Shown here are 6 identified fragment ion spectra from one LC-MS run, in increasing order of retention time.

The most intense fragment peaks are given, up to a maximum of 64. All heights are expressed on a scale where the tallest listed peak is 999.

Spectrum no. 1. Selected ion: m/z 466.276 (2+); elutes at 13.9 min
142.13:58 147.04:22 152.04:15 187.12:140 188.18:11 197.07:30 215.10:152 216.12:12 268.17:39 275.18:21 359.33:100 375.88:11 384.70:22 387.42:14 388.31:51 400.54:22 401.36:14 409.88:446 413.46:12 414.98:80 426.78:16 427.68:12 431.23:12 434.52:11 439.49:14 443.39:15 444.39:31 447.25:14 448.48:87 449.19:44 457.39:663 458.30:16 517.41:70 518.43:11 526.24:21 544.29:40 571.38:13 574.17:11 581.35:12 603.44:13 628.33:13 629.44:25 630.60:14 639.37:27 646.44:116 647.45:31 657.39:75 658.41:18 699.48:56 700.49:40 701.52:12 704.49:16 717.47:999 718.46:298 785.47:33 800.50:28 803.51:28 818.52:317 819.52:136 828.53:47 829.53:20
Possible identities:
1. ITAEEIKK [high]
Interpreted peaks: 147.04 y1, 187.12 a2, 197.07 b2-H2O, 215.10 b2, 268.17 b3-H2O, 275.18 y2, 359.33 y6²⁺, 388.31 y3, 409.88 y7²⁺, 457.39 parent-H2O²⁺, 517.41 y4, 518.43 y4 isotope, 526.24 b5-H2O, 544.29 b5, 639.37 b6-H2O, 646.44 y5, 647.45 y5 isotope, 657.39 b6, 658.41 b6 isotope, 699.48 y6-H2O, 717.47 y6, 718.46 y6 isotope, 785.47 b7, 800.50 y7-H2O, 818.52 y7, 819.52 y7 isotope

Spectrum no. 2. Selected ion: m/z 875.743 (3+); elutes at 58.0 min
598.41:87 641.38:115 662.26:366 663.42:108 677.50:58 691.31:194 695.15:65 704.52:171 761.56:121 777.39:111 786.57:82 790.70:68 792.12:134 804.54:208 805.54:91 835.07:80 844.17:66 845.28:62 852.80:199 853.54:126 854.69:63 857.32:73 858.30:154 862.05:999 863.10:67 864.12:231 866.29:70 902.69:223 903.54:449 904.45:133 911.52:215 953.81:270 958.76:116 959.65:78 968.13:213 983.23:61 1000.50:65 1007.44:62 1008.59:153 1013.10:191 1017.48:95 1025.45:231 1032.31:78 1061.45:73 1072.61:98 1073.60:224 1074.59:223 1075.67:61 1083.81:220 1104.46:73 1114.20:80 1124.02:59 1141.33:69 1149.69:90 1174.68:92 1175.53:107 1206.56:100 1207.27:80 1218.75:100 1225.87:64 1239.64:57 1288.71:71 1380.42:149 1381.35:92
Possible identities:
1. EGYEIVLVNSNPATIM(ox)TDPGM(ox)ADR [fairly high]
Interpreted peaks: 662.26 y6, 663.42 y6 isotope, 691.31 b6, 704.52 y13²⁺, 761.56 y14²⁺, 777.39 y7, 792.12 b15-H2O²⁺, 804.54 b7, 805.54 b7 isotope, 862.05 y16²⁺, 903.54 b8, 904.45 b8 isotope, 911.52 y17²⁺, 968.13 y18²⁺, 1000.50 b9-NH3, 1007.44 y9-H2O, 1017.48 b9 or y19²⁺, 1025.45 y9, 1104.46 b10, 1124.02 b21-H2O²⁺, 1218.75 b11

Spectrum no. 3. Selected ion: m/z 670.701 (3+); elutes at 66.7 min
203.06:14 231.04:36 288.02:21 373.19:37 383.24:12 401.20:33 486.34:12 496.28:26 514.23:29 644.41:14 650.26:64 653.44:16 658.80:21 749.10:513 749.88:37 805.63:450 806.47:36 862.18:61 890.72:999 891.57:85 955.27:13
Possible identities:
1. TEGIIPALESSHALAYLPK [fairly high]
Interpreted peaks: 203.06 a2, 231.04 b2, 288.02 b3, 373.19 a4, 401.20 b4, 496.28 b5-H2O, 514.23 b5, 749.10 y14²⁺, 805.63 y15²⁺, 862.18 y16²⁺, 890.72 y17²⁺

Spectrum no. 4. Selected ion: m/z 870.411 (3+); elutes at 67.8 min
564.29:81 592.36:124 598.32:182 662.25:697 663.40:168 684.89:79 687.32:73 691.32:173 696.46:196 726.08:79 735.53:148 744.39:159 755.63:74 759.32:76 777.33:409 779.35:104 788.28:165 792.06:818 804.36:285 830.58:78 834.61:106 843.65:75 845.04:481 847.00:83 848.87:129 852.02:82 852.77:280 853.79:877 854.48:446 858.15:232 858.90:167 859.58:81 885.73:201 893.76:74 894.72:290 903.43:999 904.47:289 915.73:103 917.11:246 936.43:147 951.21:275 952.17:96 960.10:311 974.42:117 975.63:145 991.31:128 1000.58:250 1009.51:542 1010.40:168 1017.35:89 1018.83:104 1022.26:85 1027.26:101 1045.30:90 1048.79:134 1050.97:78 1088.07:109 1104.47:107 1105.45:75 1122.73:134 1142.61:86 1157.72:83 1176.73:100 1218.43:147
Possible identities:
1. EGYEIVLVNSNPATIMTDPGM(ox)ADR [fairly high]
Interpreted peaks: 564.29 a5, 662.25 y6, 663.40 y6 isotope, 684.89 b13-H2O²⁺, 687.32 y13-H2O²⁺, 691.32 b6, 696.46 y13²⁺, 735.53 b14-H2O²⁺, 744.39 b14²⁺ or y14-H2O²⁺, 759.32 y7-H2O, 777.33 y7, 792.06 b15-H2O²⁺, 804.36 b7, 845.04 y16-H2O²⁺, 853.79 y16²⁺, 903.43 b8 or y17²⁺, 917.11 b17²⁺, 960.10 y18²⁺, 974.42 b18²⁺, 1009.51 y19²⁺ or y9, 1104.47 b10 or y10-H2O

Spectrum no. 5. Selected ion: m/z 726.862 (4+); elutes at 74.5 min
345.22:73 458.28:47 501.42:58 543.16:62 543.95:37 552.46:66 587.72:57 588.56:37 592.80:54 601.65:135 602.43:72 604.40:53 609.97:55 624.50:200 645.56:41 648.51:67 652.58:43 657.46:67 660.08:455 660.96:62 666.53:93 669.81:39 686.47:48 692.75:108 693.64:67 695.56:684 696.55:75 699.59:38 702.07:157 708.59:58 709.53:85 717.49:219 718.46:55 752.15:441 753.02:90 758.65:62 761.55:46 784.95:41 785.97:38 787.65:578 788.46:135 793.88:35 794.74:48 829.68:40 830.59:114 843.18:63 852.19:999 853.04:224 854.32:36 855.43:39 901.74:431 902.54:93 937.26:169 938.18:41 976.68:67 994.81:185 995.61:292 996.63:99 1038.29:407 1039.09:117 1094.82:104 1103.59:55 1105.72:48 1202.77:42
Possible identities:
1. TKGEGMILSDAVEAIAAYDDGTIDLHAK [high]
Interpreted peaks: 601.65 y17³⁺ or b12²⁺, 604.40 b6, 624.50 y11²⁺, 660.08 y12²⁺, 666.53 b13²⁺, 692.75 b14-H2O²⁺ or y20³⁺, 695.56 y13²⁺, 702.07 b14²⁺, 717.49 b7, 718.46 b7 isotope, 752.15 y14²⁺, 787.65 y15²⁺, 793.88 b16²⁺, 830.59 b8 or y24³⁺, 852.19 y16²⁺, 901.74 y17²⁺, 937.26 y18²⁺, 994.81 y19²⁺, 1038.29 y20²⁺, 1094.82 y21²⁺, 1103.59 b11, 1202.77 b12

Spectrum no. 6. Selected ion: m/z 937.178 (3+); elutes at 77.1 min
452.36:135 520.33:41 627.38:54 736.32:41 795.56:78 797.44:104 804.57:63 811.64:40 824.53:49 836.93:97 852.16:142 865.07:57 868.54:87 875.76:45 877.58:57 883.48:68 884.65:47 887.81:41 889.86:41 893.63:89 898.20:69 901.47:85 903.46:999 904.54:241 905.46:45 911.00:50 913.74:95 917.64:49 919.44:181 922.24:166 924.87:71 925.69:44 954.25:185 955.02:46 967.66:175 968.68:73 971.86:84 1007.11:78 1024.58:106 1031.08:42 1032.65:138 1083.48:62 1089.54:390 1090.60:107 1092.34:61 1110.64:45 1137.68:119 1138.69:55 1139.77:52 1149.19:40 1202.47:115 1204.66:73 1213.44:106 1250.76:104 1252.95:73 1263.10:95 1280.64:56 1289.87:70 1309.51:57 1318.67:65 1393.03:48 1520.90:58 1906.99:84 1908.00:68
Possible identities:
1. DGLVEIGLAVGIIAAQSIGEPGTQLTMR [high]
Interpreted peaks: 452.36 y8²⁺, 520.33 y4, 627.38 b6, 795.56 b17-H2O²⁺, 797.44 b8, 804.57 b17²⁺, 836.93 y16²⁺, 852.16 b18-H2O²⁺, 868.54 b9, 893.63 y17²⁺, 903.46 y8, 904.54 y8 isotope, 922.24 y18²⁺, 954.25 b20²⁺, 967.66 b10, 968.68 b10 isotope, 971.86 y19²⁺, 1007.11 y20²⁺, 1024.58 b11, 1031.08 b22²⁺, 1032.65 y9, 1089.54 y10, 1090.60 y10 isotope, 1092.34 y22²⁺, 1137.68 b12, 1138.69 b12 isotope, 1202.47 b25²⁺ or y11, 1213.44 y24²⁺, 1250.76 b13, 1263.10 y25²⁺, 1520.90 b16, 1906.99 b20, 1908.00 b20 isotope

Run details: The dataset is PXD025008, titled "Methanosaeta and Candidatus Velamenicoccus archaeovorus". Experimental condition: run type: fraction series; organism: Methanosaeta and Candidatus Velamenicoccus archaeovorus (enrichment culture); material: cells; medium: methanogenic medium with limonene as carbon source; extract: 10 000 S pellet (10kS cells); fraction: gel slice 01. The peptides result from digestion with trypsin. Instrument and fragmentation method: LTQ Orbitrap Velos, CID. MS2 resolution: low (0.5 m/z tolerance).